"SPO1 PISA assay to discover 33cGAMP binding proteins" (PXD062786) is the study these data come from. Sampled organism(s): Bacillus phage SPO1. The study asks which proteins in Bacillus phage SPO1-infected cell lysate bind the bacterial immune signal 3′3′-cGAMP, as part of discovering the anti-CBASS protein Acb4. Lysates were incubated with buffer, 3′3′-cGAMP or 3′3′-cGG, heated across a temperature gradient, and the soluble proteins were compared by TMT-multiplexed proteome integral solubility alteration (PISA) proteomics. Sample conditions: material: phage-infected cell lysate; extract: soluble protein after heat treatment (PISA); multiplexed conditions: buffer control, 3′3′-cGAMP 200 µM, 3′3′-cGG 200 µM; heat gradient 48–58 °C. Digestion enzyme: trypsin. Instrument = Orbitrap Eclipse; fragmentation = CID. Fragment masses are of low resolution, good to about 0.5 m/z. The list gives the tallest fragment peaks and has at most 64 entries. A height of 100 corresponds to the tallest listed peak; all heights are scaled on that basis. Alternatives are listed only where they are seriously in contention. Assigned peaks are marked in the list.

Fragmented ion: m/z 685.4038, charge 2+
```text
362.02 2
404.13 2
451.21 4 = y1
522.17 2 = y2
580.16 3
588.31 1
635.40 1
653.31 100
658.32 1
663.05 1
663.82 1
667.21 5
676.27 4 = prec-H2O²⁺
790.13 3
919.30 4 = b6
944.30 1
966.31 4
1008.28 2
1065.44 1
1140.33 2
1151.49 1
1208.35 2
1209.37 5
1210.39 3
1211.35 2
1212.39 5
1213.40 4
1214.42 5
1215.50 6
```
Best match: (+304.21)-GPEM(+15.99)LAK(+304.21) 90%
Elemental formula: C48[13C]14H106N10[15N]4O17S
Monoisotopic mass: 1368.7932 Da
Error: -0.1 ppm
Cleavages seen: 2 of 6
Order not fixed by the main ion series: G1-L5